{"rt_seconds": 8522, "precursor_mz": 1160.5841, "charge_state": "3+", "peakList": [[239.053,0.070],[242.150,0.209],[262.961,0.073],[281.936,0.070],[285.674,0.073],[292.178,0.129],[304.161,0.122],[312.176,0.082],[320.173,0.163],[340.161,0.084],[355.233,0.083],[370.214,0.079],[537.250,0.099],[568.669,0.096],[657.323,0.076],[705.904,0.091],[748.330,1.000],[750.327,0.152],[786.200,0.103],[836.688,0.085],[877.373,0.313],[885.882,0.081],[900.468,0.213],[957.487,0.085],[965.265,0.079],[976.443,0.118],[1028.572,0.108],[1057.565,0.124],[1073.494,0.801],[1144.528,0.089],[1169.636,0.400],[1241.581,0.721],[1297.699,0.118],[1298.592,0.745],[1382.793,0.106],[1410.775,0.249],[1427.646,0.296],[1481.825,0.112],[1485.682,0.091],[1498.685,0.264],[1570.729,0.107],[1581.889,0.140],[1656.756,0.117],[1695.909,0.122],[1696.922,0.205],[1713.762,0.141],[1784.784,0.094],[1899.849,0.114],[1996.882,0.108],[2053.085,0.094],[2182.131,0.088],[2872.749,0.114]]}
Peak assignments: 304.161 (y2+), 748.330 (y6+), 877.373 (y7+), 976.443 (y8+), 1073.494 (y9+), 537.250 (y9++), 1144.528 (y10+), 1241.581 (y11+), 1298.592 (y12+), 1427.646 (y13+), 1498.685 (y14+), 1656.756 (y16+), 1713.762 (y17+), 1899.849 (y19+), 320.173 (b2+), 900.468 (b7+), 957.487 (b8+), 1169.636 (b10+), 1297.699 (b11+), 1410.775 (b12+), 705.904 (b12++), 1481.825 (b13+), 1695.909 (b15+), 2053.085 (b20+), 2182.131 (b21+), 292.178 (a2+), 1382.793 (a12+), 242.150 (internal LQ), 340.161 (internal PQN), 355.233 (internal LQL), 1696.922 (b15+ 13C)
Suggested sequence: RYPQNLQGVLQLAVDAGSAAEGPAPVEPMSEER (prob. 99%)
Mods: none | Calculated monoisotopic mass: 3478.7151 Da | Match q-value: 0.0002 | Species: Sparus aurata | Neutral mass: 3478.730 Da

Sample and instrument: The sample comes from Sparus aurata. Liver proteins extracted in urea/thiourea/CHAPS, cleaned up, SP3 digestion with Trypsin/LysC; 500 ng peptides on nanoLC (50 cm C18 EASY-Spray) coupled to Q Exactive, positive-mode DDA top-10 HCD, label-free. The proteins were cleaved with trypsin. The peptides were measured on Q Exactive.